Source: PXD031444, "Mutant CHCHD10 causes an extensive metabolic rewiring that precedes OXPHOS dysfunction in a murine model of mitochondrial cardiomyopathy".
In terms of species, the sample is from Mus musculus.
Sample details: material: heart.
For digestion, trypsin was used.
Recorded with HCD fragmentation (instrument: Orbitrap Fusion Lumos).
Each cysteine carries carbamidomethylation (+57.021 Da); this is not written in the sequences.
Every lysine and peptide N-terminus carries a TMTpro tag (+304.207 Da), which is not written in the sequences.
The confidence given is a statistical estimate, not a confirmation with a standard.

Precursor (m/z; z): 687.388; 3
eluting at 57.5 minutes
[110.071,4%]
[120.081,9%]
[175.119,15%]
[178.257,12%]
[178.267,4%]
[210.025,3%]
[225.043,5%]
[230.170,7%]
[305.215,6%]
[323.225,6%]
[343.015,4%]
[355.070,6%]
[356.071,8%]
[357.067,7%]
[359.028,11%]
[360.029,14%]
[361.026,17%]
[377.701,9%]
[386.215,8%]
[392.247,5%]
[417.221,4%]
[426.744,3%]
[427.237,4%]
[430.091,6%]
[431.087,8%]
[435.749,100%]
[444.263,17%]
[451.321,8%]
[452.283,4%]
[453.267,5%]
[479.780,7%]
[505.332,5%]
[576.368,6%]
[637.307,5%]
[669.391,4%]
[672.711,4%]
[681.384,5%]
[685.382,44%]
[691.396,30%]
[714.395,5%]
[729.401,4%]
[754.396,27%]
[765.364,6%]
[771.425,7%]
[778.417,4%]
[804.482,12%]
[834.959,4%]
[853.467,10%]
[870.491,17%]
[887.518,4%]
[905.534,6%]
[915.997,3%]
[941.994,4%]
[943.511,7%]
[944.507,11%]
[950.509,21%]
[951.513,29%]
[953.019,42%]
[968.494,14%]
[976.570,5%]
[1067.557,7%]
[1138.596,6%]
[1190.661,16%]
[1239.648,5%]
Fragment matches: [(175.119, "y1"), (305.215, "cleaved tag"), (377.701, "y6-NH3++"), (386.215, "y6++"), (392.247, "b1"), (417.221, "y3"), (426.744, "y7-H2O++"), (427.237, "y7-NH3++"), (435.749, "y7++"), (505.332, "b2"), (576.368, "b3"), (681.384, "p-H2O+++"), (685.382, "y12++"), (691.396, "b4"), (754.396, "y6-NH3"), (771.425, "y6"), (778.417, "y14++"), (804.482, "b5"), (834.959, "y15++"), (853.467, "y7-NH3"), (870.491, "y7"), (887.518, "b6-H2O"), (905.534, "b6"), (968.494, "y8-NH3"), (976.570, "b7"), (1067.557, "y9-NH3"), (1138.596, "y10-NH3"), (1190.661, "b9"), (1239.648, "y11-NH3")]
Match: SLADLTAVDVPTRQNR [confident]
Monoisotopic mass: 2059.1347 Da | Share of listed intensity explained: 55% | Bonds covered: 11 of 15 | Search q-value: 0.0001 | From protein: NADH dehydrogenase [ubiquinone] iron-sulfur protein 3, mitochondrial (Ndufs3, Q9DCT2) | Taxon: Mus musculus | Measured neutral mass: 2059.142 Da | Order not shown by the fragments: V8-D9, P11-R13, Q14-N15